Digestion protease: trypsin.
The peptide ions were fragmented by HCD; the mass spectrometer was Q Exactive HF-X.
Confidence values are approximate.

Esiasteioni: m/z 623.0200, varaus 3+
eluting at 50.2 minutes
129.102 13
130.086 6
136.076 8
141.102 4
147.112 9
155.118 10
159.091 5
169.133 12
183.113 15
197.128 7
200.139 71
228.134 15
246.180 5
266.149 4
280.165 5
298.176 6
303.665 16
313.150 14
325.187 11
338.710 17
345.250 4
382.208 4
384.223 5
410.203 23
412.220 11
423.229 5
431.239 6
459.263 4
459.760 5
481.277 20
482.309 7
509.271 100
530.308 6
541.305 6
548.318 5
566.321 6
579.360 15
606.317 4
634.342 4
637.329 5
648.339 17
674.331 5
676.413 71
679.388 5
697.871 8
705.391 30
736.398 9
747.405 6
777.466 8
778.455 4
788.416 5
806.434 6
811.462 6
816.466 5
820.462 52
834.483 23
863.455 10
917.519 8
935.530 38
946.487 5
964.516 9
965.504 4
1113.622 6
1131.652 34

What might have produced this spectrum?
NLPPSGAVPVTGTPPHVVK, 0.99

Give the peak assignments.
y1-H2O (129.102) | y1-NH3 (130.086) | y1 (147.112) | internal-VP-CO (169.133) | internal-VP (197.128) | a2 (200.139) | b2 (228.134) | y2 (246.180) | internal-PVT-H2O (280.165) | internal-PVT (298.176) | internal-PSGA (313.150) | b3 (325.187) | y6++ (338.710) | y3 (345.250) | internal-PPSGA (410.203) | internal-PSGAV (412.220) | internal-PPHV (431.239) | y9-H2O++ (459.263) | y9-NH3++ (459.760) | a5 (481.277) | y4 (482.309) | b5 (509.271) | internal-PPHVV (530.308) | y5 (579.360) | b7 (637.329) | y6 (676.413) | b8 (736.398) | y7 (777.466) | y17-H2O++ (811.462) | y8-H2O (816.466) | y17++ (820.462) | y8 (834.483) | y9-H2O (917.519) | y9 (935.530) | y11 (1131.652)